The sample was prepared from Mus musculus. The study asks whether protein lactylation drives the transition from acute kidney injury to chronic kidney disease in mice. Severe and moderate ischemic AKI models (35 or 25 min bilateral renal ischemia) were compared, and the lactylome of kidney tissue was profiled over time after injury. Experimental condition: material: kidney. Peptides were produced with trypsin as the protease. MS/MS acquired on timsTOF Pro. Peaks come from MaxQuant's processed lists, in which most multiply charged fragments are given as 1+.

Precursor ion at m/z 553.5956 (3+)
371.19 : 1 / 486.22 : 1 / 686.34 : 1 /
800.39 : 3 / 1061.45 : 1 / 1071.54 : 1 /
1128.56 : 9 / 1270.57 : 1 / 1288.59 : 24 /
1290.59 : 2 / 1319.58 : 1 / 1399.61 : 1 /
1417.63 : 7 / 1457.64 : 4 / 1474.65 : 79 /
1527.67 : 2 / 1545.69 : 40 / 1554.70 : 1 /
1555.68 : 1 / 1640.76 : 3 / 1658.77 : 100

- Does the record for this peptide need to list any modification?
  The answer is yes: carbamidomethylation on C5 and hydroxyisobutyrylation on K8.

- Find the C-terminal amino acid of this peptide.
  That is histidine (H).

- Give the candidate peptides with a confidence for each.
  LAGEC[+57.0215]GGK[+86.0368]NFHFVH
Conf.: fairly confident, 90%

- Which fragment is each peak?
  b4+ (371.19), y5+ (686.34), y6+ (800.39), y8+ (1071.54), y9+ (1128.56), y10+ (1288.59), y11-H2O+ (1399.61), y11+ (1417.63), y12-NH3+ (1457.64), y12+ (1474.65), y13-H2O+ (1527.67), y13+ (1545.69), precursor+ (1658.77)

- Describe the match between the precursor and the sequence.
  Compared with the calculated m/z (553.5963), the error amounts to -1.3 ppm.

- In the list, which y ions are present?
  y5, y6, y8, y9, y10, y11, y12 and y13.